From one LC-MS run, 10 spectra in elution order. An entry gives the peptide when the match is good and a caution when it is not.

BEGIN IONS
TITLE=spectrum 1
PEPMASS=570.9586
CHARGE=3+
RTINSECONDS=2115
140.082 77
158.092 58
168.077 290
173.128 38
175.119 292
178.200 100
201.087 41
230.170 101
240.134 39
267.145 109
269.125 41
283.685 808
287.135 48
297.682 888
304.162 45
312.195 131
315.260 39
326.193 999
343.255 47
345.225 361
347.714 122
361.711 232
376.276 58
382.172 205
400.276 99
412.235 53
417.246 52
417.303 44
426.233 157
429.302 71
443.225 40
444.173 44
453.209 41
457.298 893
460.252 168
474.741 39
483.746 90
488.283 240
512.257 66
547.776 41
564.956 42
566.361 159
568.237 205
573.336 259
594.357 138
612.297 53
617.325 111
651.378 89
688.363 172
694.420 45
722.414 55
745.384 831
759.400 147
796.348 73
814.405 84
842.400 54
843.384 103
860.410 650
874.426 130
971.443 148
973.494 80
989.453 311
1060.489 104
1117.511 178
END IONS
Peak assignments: 175.119 y1 +R | 304.162 y2 +E | 417.246 y3 +L | 488.283 y4 +A | 617.325 y5 +E | 688.363 y6 +A | 745.384 y7 +G | 860.410 y8 +D | 989.453 y9 +E | 1060.489 y10 +A | 1117.511 y11 +G | 343.255 b1 +(+229.16)-I | 400.276 b2 +G | 457.298 b3 +G | 594.357 b4 +H | 297.682 b4++ | 651.378 b5 +G | 326.193 b5++ | 722.414 b6 +A | 361.711 b6++ | 426.233 b7++ +E | 483.746 b8++ +D | 512.257 b9++ +G | 547.776 b10++ +A | 612.297 b11++ +E | 158.092 y1-NH3 | 287.135 y2-NH3 | 842.400 y8-H2O | 843.384 y8-NH3 | 971.443 y9-H2O | 474.741 b8-H2O++ | 315.260 a1 | 429.302 a3 | 566.361 a4 | 694.420 a6 | 564.956 prec-H2O+++ | 201.087 int. AE | 230.170 intact tag
Candidate peptides:
  (+229.16)-IGGHGAEDGAEALER (prob. 75%)

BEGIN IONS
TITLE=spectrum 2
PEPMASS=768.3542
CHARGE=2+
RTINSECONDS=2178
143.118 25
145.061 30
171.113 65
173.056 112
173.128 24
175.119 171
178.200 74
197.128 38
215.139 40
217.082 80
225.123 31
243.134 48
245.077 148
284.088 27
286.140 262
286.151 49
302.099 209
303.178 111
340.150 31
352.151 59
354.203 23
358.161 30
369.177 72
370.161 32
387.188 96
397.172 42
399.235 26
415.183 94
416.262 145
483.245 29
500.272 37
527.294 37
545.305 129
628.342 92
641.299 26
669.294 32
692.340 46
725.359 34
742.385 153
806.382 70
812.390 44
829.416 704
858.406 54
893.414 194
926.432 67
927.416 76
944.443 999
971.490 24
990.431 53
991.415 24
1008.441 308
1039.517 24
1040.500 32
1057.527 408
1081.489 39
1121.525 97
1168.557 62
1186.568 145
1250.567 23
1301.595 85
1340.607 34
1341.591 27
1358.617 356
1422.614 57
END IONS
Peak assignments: 175.119 y1 +R | 303.178 y2 +Q | 416.262 y3 +L | 545.305 y4 +E | 692.340 y5 +M(+15.99) | 806.382 y6 +N | 893.414 y7 +S | 1008.441 y8 +D | 1121.525 y9 +L | 1250.567 y10 +E | 1422.614 y12 +GD | 171.113 b2 +IG | 286.140 b3 +D | 415.183 b4 +E | 286.151 y2-NH3 | 399.235 y3-NH3 | 527.294 y4-H2O | 628.342 y5-CH4SO | 742.385 y6-CH4SO | 829.416 y7-CH4SO | 944.443 y8-CH4SO | 990.431 y8-H2O | 1057.527 y9-CH4SO | 1186.568 y10-CH4SO | 1301.595 y11-CH4SO | 1358.617 y12-CH4SO | 397.172 b4-H2O | 143.118 a2 | 387.188 a4 | 284.088 int. GDE-H2O | 302.099 int. GDE | 340.150 int. DEL-H2O | 358.161 int. DEL
Candidate peptides:
  IGDELDSNM(+15.99)ELQR (prob. 99%)
Molecular formula: C61H102N18O26S; Protein's organism: Mus musculus; Order not shown by the fragments: none

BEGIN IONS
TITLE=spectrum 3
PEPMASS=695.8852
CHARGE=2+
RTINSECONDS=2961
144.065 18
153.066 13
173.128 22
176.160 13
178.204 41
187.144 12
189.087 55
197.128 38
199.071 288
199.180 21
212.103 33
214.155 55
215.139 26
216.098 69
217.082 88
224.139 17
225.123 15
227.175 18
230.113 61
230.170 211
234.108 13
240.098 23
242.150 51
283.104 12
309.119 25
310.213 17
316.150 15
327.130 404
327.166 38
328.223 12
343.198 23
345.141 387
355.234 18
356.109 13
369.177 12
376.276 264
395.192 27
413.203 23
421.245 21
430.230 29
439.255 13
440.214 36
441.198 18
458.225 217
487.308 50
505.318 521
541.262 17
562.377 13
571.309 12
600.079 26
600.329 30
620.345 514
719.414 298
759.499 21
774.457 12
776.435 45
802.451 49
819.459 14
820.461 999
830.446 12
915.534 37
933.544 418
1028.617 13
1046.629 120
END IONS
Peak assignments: 376.276 y1 +K(+229.16) | 505.318 y2 +E | 620.345 y3 +D | 719.414 y4 +V | 820.461 y5 +T | 933.544 y6 +I | 1046.629 y7 +L | 217.082 b2 +DT | 345.141 b3 +Q | 458.225 b4 +L | 571.309 b5 +I | 487.308 y2-H2O | 802.451 y5-H2O | 915.534 y6-H2O | 1028.617 y7-H2O | 199.071 b2-H2O | 327.130 b3-H2O | 440.214 b4-H2O | 441.198 b4-NH3 | 189.087 a2 | 430.230 a4 | 187.144 int. IT-CO | 197.128 int. IT-H2O | 199.180 int. LI-CO | 212.103 int. TQ-H2O | 214.155 int. QL-CO | 215.139 int. IT | 227.175 int. LI | 230.113 int. TQ | 242.150 int. QL | 310.213 int. LIT-H2O | 316.150 int. TVD | 328.223 int. LIT | 343.198 int. TQL | 355.234 int. QLI | 230.170 intact tag
Candidate peptides:
  DTQLITVDEK(+229.16) (prob. 99%)
Molecular formula: C57[13C]4H104N13[15N]O22; Protein's organism: Mus musculus; Order not shown by the fragments: D1-T2

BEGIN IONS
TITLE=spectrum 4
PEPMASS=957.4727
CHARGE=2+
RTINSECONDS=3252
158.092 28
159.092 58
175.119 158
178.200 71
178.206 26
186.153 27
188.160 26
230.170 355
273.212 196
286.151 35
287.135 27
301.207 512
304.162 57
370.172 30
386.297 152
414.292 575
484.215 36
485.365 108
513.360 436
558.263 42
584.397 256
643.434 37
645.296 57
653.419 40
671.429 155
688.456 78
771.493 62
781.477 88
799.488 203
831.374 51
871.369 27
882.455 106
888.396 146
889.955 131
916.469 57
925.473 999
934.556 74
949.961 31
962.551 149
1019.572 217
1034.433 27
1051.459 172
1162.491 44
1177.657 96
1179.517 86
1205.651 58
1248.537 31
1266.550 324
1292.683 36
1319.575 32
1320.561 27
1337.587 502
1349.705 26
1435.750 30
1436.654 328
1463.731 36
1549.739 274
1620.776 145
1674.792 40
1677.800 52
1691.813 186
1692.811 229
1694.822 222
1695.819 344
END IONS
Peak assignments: 175.119 y1 +R | 304.162 y2 +E | 301.207 b1 +(+229.16)-A | 414.292 b2 +L | 513.360 b3 +V | 584.397 b4 +A | 671.429 b5 +S | 799.488 b6 +Q | 962.551 b7 +Y | 1019.572 b8 +G | 1205.651 b9 +W | 1292.683 b10 +S | 1349.705 b11 +G | 158.092 y1-NH3 | 286.151 y2-H2O | 287.135 y2-NH3 | 558.263 y5-CH4SO | 645.296 y6-CH4SO | 831.374 y7-CH4SO | 888.396 y8-CH4SO | 1051.459 y9-CH4SO | 1179.517 y10-CH4SO | 1266.550 y11-CH4SO | 1337.587 y12-CH4SO | 1436.654 y13-CH4SO | 1549.739 y14-CH4SO | 653.419 b5-H2O | 781.477 b6-H2O | 273.212 a1 | 386.297 a2 | 485.365 a3 | 643.434 a5 | 771.493 a6 | 934.556 a7 | 1177.657 a9 | 925.473 prec-CH4SO++ | 159.092 immonium W | 230.170 intact tag
Candidate peptides:
  (+229.16)-ALVASQYGWSGNM(+15.99)ER (prob. 99%)
Molecular formula: C80[13C]4H129N22[15N]O26S; Protein's organism: Mus musculus; Order not shown by the fragments: N12-M13

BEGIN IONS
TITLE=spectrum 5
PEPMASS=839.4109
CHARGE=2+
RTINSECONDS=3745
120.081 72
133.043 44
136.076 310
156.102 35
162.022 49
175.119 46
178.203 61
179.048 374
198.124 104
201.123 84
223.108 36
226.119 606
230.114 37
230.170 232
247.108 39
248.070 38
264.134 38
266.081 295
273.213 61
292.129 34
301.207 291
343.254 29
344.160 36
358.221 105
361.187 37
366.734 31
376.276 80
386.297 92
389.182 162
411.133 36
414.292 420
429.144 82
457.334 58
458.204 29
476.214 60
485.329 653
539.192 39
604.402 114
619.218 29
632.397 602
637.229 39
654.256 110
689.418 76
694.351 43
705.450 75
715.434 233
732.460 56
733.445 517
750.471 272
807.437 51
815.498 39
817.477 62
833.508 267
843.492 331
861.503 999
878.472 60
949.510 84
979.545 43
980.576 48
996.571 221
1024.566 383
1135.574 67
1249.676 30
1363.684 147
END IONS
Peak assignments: 179.048 y1 +C(+57.02) | 266.081 y2 +S | 429.144 y3 +Y | 654.256 y5 +PQ | 301.207 b1 +(+229.16)-A | 414.292 b2 +I | 485.329 b3 +A | 632.397 b4 +F | 733.445 b5 +T | 861.503 b6 +Q | 1024.566 b7 +Y | 1249.676 b9 +PQ | 248.070 y2-H2O | 411.133 y3-H2O | 539.192 y4-H2O | 637.229 y5-NH3 | 715.434 b5-H2O | 843.492 b6-H2O | 273.213 a1 | 386.297 a2 | 457.334 a3 | 604.402 a4 | 705.450 a5 | 833.508 a6 | 996.571 a7 | 198.124 int. PQ-CO | 226.119 int. PQ | 230.114 int. TQ | 264.134 int. QY-CO | 292.129 int. QY | 389.182 int. QYP | 476.214 int. PQYS | 120.081 immonium F | 133.043 immonium C(cam) | 136.076 immonium Y | 230.170 intact tag
Candidate peptides:
  (+229.16)-AIAFTQYPQYSC(+57.02) (prob. 99%)
Molecular formula: C74[13C]4H113N16[15N]O22S; Protein's organism: Mus musculus; Order not shown by the fragments: P8-Q9

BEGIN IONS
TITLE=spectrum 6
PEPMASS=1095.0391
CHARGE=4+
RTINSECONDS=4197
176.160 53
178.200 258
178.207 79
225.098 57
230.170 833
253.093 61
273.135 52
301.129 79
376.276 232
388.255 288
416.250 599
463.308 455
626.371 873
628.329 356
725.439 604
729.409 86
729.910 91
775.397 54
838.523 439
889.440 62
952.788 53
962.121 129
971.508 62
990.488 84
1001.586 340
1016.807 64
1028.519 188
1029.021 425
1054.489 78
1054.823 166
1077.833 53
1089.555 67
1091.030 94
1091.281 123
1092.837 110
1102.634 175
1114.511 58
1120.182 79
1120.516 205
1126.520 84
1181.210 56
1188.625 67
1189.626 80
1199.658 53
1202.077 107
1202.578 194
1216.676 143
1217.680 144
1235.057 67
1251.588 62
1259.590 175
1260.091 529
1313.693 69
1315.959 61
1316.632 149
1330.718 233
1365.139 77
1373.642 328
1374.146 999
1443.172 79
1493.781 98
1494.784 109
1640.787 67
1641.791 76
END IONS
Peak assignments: 376.276 y1 +K(+229.16) | 463.308 y2 +S | 626.371 y3 +Y | 725.439 y4 +V | 838.523 y5 +L | 1001.586 y6 +Y | 1102.634 y7 +T | 1216.676 y8 +N | 1330.718 y9 +N | 1493.781 y10 +Y | 416.250 b1 +(+229.16)-W | 628.329 b3 +PD | 775.397 b4 +F | 889.440 b5 +N | 990.488 b6 +T | 1089.555 b7 +V | 1188.625 b8 +V | 729.409 b10++ +IR | 1028.519 b15++ | 1202.077 b18++ +MTD | 1259.590 b19++ +D | 1373.642 b21++ +LD | 1199.658 y8-NH3 | 1313.693 y9-NH3 | 1365.139 b21-NH3++ | 388.255 a1 | 225.098 int. DH-CO | 253.093 int. DH | 273.135 int. HY-CO | 301.129 int. HY | 230.170 intact tag | 729.910 b10++ 13C | 1029.021 b15++ 13C | 1189.626 b8 13C | 1202.578 b18++ 13C | 1217.680 y8 13C | 1260.091 b19++ 13C | 1374.146 b21++ 13C | 1494.784 y10 13C
Candidate peptides:
  (+229.16)-WPDFNTVVIRPQEEDMTDDLDHYNNTYLVYSK(+229.16) via the M+1 peak (prob. 99%)
Molecular formula: C191[13C]8H293N45[15N]2O62S; Protein's organism: Mus musculus; Order not shown by the fragments: P2-D3, I9-R10, P11-D15, M16-D18, L20-D21

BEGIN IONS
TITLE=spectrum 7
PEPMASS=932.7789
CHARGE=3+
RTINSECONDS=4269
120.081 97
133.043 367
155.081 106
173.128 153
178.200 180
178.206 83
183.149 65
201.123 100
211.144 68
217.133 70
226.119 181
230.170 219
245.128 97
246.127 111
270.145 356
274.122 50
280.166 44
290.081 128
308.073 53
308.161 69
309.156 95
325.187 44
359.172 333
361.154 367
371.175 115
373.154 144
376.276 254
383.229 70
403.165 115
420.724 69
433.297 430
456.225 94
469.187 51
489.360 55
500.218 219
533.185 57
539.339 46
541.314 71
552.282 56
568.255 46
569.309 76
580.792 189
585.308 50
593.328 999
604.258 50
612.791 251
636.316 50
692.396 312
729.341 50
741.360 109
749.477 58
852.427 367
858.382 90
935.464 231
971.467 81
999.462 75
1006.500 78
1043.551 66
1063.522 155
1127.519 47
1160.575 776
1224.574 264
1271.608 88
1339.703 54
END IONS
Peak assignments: 376.276 y1 +K(+229.16) | 433.297 y2 +G | 593.328 y3 +C(+57.02) | 692.396 y4 +V | 852.427 y5 +C(+57.02) | 999.462 y6 +M(+15.99) | 1127.519 y8 +GA | 1224.574 y9 +P | 612.791 y9++ | 201.123 b2 +SL | 361.154 b3 +C(+57.02) | 935.464 y6-CH4SO | 1006.500 y7-CH4SO | 1063.522 y8-CH4SO | 1160.575 y9-CH4SO | 580.792 y9-CH4SO++ | 456.225 b4-H2O | 173.128 a2 | 226.119 int. PGA | 325.187 int. NPL | 359.172 int. PFN | 371.175 int. C(+57.02)IP | 373.154 int. PGAM(+15.99) | 403.165 int. LC(+57.02)E | 500.218 int. PLC(+57.02)E | 533.185 int. PGAM(+15.99)C(+57.02) | 569.309 int. PFNPL | 729.341 int. PFNPLC(+57.02) | 741.360 int. PLC(+57.02)ELQ | 120.081 immonium F | 133.043 immonium C(cam) | 230.170 intact tag
Candidate peptides:
  SLC(+57.02)IPFNPLC(+57.02)ELQPGAM(+15.99)C(+57.02)VC(+57.02)GK(+229.16) (prob. 90%)
Molecular formula: C116[13C]4H195N30[15N]O35S5; Protein's organism: Mus musculus; Order not shown by the fragments: S1-L2, I4-Q13, G15-A16

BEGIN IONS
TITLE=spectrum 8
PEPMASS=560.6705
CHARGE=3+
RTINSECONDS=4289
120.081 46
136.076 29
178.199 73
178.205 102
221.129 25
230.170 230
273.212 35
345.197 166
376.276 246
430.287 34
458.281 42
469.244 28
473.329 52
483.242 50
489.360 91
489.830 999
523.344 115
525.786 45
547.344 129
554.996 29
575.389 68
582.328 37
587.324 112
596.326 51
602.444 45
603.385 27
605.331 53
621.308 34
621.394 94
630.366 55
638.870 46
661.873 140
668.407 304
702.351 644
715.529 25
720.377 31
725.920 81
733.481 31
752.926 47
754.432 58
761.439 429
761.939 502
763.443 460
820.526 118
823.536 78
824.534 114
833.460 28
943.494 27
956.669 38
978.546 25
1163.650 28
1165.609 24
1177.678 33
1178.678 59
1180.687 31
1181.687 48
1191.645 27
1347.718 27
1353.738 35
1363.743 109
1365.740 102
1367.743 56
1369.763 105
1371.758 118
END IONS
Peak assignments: 376.276 y1 +K(+229.16) | 489.360 y2 +I | 602.444 y3 +L | 715.529 y4 +I | 956.669 y6 +LQ | 547.344 y7++ +D(+21.98) | 668.407 y9++ +LE | 345.197 b1 +(+229.16)-D | 458.281 b2 +L | 587.324 b3 +E | 1191.645 b8 | 430.287 a2 | 1163.650 a8 | 554.996 prec-NH3+++ | 230.170 intact tag
Candidate peptides:
  (+229.16)-DLEDLQILIK(+229.16) with a sodium ion in place of a proton (+21.982 Da); the site is not settled (prob. 90%)
Protein's organism: Mus musculus

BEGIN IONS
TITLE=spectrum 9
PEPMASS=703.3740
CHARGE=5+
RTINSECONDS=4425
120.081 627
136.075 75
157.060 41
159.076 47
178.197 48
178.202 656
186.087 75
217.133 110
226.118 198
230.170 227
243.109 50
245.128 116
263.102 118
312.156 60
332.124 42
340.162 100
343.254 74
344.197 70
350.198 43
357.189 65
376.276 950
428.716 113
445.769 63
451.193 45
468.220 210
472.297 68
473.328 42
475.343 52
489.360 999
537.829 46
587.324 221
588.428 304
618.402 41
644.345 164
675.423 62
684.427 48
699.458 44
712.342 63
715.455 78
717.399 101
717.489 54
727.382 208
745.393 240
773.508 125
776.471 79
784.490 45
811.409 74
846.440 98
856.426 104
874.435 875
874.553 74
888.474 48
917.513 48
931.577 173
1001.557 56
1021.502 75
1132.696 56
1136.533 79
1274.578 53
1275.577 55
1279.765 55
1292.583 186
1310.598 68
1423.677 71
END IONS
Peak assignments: 376.276 y1 +K(+229.16) | 489.360 y2 +I | 588.428 y3 +V | 773.508 y5 +GQ | 874.553 y6 +T | 931.577 y7 +G | 343.254 b1 +(+229.16)-L | 472.297 b2 +E | 587.324 b3 +D | 644.345 b4 +G | 745.393 b5 +T | 874.435 b6 +E | 1021.502 b7 +F | 1136.533 b8 +D | 1310.598 b10 +SS | 1423.677 b11 +L | 699.458 y4-NH3 | 727.382 b5-H2O | 856.426 b6-H2O | 1292.583 b10-H2O | 717.399 a5 | 846.440 a6 | 159.076 int. GT | 186.087 int. GQ | 217.133 int. PF-CO | 226.118 int. PQ | 243.109 int. QN | 245.128 int. PF | 263.102 int. FD | 340.162 int. PQN | 344.197 int. PFV | 468.220 int. PQNQ | 712.342 int. PQNQPF | 120.081 immonium F | 230.170 intact tag
Candidate peptides:
  (+229.16)-LEDGTEFDSSLPQNQPFVFSLGTGQVIK(+229.16) via the M+1 peak (prob. 98%)
Molecular formula: C153[13C]8H249N35[15N]2O50; Protein's organism: Mus musculus; Order not shown by the fragments: P12-L21, G24-Q25

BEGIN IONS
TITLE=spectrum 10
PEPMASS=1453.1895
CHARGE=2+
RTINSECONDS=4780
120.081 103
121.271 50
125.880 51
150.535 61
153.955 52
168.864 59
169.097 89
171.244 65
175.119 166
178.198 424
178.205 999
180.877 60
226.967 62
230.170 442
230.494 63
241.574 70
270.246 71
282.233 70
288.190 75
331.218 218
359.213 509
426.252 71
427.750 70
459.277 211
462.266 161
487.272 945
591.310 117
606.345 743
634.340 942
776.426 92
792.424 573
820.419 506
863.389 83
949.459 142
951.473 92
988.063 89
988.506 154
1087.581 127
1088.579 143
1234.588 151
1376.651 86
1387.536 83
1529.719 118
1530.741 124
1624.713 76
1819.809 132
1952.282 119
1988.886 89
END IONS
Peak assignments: 175.119 y1 +R | 462.266 y4 +SSI | 591.310 y5 +E | 949.459 y9 | 1234.588 y12 +GVE | 359.213 b1 +(+229.16)-E | 487.272 b2 +Q | 634.340 b3 +F | 820.419 b4 +W | 988.506 b6 +PA | 1087.581 b7 +V | 1376.651 b9 +C(+57.02)E | 331.218 a1 | 459.277 a2 | 606.345 a3 | 792.424 a4 | 169.097 int. PA | 120.081 immonium F | 230.170 intact tag | 1088.579 b7 13C
Candidate peptides:
  (+229.16)-EQFWPAVC(+57.02)EFFGVEATGEESSIR via the M+1 peak (prob. 99%)
Molecular formula: C128[13C]4H191N30[15N]O41S; Protein's organism: Mus musculus; Order not shown by the fragments: P5-A6, C8-E9, G12-E14, A15-E18, S20-I22

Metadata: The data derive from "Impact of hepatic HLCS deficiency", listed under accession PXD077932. Source organism: Mus musculus. Liver lysed in 8 M urea/TEAB, digested with LysC and trypsin, TMT 10-plex labelled, basic pH reverse-phase fractionation into 24 fractions, each run 2 h on Easy nLC 1200 with Orbitrap Fusion Lumos, HCD MS2. Conditions of this sample: run type: fraction series; material: liver; genotype: Hlcs floxed; time: 24 h fasted; tmt mix: eGFP-injected control and iCre-injected Hlcs liver knockout; fraction: 7. Enzymatic digestion was performed using trypsin. How were the spectra acquired? On Orbitrap Fusion Lumos, using HCD.